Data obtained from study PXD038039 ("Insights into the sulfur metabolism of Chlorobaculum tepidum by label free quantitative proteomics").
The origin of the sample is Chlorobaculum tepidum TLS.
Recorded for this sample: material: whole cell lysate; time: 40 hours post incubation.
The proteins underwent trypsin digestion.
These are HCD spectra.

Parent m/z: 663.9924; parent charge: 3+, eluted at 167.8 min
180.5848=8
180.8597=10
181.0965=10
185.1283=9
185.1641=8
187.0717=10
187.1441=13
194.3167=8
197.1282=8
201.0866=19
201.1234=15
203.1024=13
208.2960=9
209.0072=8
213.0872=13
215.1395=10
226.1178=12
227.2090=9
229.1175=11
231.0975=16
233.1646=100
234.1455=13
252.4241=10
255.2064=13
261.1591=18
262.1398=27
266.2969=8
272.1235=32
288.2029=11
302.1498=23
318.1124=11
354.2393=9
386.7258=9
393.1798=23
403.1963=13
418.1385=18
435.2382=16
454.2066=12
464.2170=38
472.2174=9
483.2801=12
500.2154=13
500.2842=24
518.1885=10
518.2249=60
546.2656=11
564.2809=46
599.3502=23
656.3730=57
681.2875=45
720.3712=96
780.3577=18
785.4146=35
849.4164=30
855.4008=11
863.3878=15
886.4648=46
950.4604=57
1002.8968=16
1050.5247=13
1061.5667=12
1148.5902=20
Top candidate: FIPGFTDYVTEGVEM[Oxidation]LR (strong)
Elemental formula: C91H136N20O28S | Calculated monoisotopic mass: 1988.9554 Da | Bond coverage: 7 of 16 | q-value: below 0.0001 | Protein: Uncharacterized protein (CT1314, Q8KCU6) | Residues: 144-160
Assignments: 288.2029 = y2, 435.2382 = y3, 564.2809 = y4, 720.3712 = y6, 849.4164 = y7, 950.4604 = y8, 261.1591 = b2, 500.2842 = y4-CH4SO, 546.2656 = y4-H2O, 599.3502 = y5-CH4SO, 656.3730 = y6-CH4SO, 785.4146 = y7-CH4SO, 886.4648 = y8-CH4SO, 1148.5902 = y10-CH4SO, 233.1646 = a2, 302.1498 = internal PGF, 403.1963 = internal PGFT, 518.2249 = internal PGFTD, 681.2875 = internal PGFTDY